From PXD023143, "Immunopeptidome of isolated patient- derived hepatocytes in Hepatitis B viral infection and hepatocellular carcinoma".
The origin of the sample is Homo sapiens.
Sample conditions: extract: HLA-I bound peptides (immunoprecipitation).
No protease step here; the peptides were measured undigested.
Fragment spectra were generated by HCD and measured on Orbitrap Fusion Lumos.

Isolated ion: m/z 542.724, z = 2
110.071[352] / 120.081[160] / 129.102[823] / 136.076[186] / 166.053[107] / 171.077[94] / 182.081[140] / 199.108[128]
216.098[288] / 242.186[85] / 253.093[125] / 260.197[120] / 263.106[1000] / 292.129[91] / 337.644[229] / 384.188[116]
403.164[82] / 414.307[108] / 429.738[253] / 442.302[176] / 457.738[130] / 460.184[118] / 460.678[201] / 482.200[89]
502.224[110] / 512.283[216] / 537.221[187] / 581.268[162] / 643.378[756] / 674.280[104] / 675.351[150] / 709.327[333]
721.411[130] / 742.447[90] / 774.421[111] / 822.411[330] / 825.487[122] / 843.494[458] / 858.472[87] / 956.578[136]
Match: HDFHHMNF, probability 95%
Modifications: none; Molecular formula: C49H61N15O12S; Calculated mass: 1083.4345 Da; From protein: Methylsterol monooxygenase 1 (MSMO1, Q15800); Protein positions: 250-257; Species: Homo sapiens; Observed mass: 1083.433 Da; Residues the ladder does not order: H1-D2, F3-H4
Assigned peaks: b2+ (253.093), b4+ (537.221), b5+ (674.280), b5++ (337.644), b6++ (403.164), b7++ (460.184), y2-NH3+ (263.106), immonium H (110.071), immonium F (120.081)